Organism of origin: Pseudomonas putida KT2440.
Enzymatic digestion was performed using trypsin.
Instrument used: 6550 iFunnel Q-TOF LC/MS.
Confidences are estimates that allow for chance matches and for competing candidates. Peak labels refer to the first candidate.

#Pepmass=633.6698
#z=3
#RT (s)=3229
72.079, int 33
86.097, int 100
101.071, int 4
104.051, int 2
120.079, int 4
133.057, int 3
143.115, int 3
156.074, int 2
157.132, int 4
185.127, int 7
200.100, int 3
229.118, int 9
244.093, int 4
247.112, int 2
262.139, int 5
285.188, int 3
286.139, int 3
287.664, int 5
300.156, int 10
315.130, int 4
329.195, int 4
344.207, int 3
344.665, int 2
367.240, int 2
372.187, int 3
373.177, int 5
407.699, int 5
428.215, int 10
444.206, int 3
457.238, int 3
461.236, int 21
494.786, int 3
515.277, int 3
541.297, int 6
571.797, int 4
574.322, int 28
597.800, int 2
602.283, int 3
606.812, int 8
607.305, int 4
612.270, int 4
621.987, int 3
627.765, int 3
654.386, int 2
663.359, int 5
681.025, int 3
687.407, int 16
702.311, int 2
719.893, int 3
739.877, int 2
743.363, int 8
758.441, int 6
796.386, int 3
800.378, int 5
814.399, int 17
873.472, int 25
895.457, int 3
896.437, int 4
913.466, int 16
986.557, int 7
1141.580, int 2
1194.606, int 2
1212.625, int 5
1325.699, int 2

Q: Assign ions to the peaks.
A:
262.139	y2 +DK
461.236	y4 +AQ
574.322	y5 +I
287.664	y5^2
687.407	y6 +I
344.207	y6^2
758.441	y7 +A
873.472	y8 +D
986.557	y9 +L
185.127	b2 +IA
300.156	b3 +D
428.215	b4 +Q
541.297	b5 +I
743.363	b7 +SD
814.399	b8 +A
913.466	b9 +V
1141.580	b11 +LD
1212.625	b12 +A
1325.699	b13 +I
372.187	y3-H2O
373.177	y3-NH3
444.206	y4-NH3
796.386	b8-H2O
895.457	b9-H2O
896.437	b9-NH3
1194.606	b12-H2O
157.132	a2
229.118	internal LD
244.093	internal DQ
286.139	internal DAV
315.130	internal ADQ
72.079	Imm-V
86.097	Imm-L/I
101.071	Imm-Q

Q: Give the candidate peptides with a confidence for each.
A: {"IADQISDAVLDAIIAQDK": 0.99}

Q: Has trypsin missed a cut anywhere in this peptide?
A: It has none.

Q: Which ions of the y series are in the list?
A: y2, y4, y5, y6, y7, y8 and y9.

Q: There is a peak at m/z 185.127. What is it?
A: m/z 185.127 is due to b2, that is, the first 2 residues (IA), charge 1+.